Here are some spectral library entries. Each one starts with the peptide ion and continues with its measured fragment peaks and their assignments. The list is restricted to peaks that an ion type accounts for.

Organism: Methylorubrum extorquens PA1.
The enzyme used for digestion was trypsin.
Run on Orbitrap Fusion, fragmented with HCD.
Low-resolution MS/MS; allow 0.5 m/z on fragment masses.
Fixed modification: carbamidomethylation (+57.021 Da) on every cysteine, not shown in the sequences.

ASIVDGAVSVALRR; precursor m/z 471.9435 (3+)
159.09 53 b2
175.14 121 y1
244.14 52 a3
254.11 125 b3-H2O
272.14 46 b3
464.90 558 y9^2
515.35 42 y4
522.39 534 y10^2
571.99 999 y11^2
628.55 417 y12^2
672.05 185 y13^2
684.41 72 y6-NH3
Confidence: very strong, 99%